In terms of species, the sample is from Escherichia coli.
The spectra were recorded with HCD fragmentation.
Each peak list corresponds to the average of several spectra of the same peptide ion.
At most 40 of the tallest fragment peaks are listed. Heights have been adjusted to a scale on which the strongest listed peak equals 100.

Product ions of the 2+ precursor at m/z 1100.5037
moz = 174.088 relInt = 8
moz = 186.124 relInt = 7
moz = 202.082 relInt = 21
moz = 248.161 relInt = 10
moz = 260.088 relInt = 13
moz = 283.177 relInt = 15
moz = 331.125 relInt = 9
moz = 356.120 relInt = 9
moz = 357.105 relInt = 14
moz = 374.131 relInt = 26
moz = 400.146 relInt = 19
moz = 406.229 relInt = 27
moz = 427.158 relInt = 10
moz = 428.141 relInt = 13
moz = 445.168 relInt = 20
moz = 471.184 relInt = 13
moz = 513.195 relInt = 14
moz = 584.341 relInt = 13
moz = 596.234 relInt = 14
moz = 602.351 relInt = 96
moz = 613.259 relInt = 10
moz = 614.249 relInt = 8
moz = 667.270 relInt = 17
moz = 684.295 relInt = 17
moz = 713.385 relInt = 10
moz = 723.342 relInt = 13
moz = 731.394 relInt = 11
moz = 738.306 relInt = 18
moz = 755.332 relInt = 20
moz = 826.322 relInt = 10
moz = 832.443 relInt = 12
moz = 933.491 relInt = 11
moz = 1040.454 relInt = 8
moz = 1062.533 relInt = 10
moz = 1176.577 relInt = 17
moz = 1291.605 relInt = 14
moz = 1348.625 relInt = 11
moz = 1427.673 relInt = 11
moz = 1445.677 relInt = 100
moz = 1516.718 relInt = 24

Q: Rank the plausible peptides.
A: NSGDAPAAAPGN[Deamidated]NETTEPVGTTK
ID confidence: very likely
Not ruled out: NSGDAPAAAPGNN[Deamidated]ETTEPVGTTK [long shot]
The peaks do not settle the modification site.

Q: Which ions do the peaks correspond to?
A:
| m/z | ion |
|---|---|
| 248.16 | y2 |
| 406.23 | y4 |
| 602.35 | y6 |
| 731.39 | y7 |
| 832.44 | y8 |
| 933.49 | y9 |
| 1062.53 | y10 |
| 1176.58 | y11 |
| 1291.61 | y12 |
| 1348.63 | y13 |
| 1445.68 | y14 |
| 723.34 | y14++ |
| 1516.72 | y15 |
| 202.08 | b2 |
| 374.13 | b4 |
| 445.17 | b5 |
| 613.26 | b7 |
| 684.30 | b8 |
| 755.33 | b9 |
| 584.34 | y6-H2O |
| 713.39 | y7-H2O |
| 1427.67 | y14-H2O |
| 356.12 | b4-H2O |
| 357.11 | b4-NH3 |
| 427.16 | b5-H2O |
| 428.14 | b5-NH3 |
| 596.23 | b7-NH3 |
| 667.27 | b8-NH3 |
| 738.31 | b9-NH3 |
| 174.09 | a2 |
| 260.09 | internal SGD |
| 331.13 | internal SGDA |
| 513.20 | internal PGN[Deamidated]NE |
| 614.25 | internal PGN[Deamidated]NET |